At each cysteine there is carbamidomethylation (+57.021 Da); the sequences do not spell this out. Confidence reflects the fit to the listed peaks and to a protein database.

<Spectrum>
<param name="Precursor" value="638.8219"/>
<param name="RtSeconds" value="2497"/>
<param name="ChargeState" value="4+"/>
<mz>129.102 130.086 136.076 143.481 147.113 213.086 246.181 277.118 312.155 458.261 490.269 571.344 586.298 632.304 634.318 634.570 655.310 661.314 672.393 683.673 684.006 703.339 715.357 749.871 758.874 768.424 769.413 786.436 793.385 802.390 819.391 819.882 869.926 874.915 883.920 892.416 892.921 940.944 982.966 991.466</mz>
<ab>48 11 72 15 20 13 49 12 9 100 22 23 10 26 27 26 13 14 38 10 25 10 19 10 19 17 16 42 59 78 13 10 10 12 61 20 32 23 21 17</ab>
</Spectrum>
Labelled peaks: 147.113 [y1+] | 246.181 [y2+] | 458.261 [y4+] | 571.344 [y5+] | 672.393 [y6+] | 786.436 [y7+] | 655.310 [y12++] | 490.269 [b4+] | 715.357 [b13++] | 758.874 [b14++] | 802.390 [b15++] | 883.920 [b16++] | 940.944 [b17++] | 991.466 [b18++] | 661.314 [b18+++] | 129.102 [y1-H2O+] | 130.086 [y1-NH3+] | 768.424 [y7-H2O+] | 769.413 [y7-NH3+] | 749.871 [b14-H2O++] | 793.385 [b15-H2O++] | 874.915 [b16-H2O++] | 634.318 [parent-H2O++++] | 634.570 [parent-NH3++++] | 213.086 [PD internal] | 312.155 [PDV internal] | 136.076 [immonium Y]
Peptide: KTM[Oxidation]IPVSENARN[Deamidated]ASSYNTLPDVK
Match probability: 0.55
Not ruled out: KTM[Oxidation]IPVSEN[Deamidated]ARNASSYNTLPDVK (prob. 0.35)
Source protein: Mitotic chromosome and X-chromosome-associated protein mix-1 (mix-1, Q09591)
Protein positions: 580-602
Species: Caenorhabditis elegans
Precursor neutral mass: 2551.258 Da

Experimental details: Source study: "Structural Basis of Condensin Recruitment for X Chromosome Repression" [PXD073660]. Sample organism: Caenorhabditis elegans. Sample conditions: treatment: BS3 cross-linking; dose: 0.5 mM BS3; extract: in-gel trypsin digest of cross-linked bands. Digestion of the proteins employed trypsin. These spectra were measured on Orbitrap Ascend.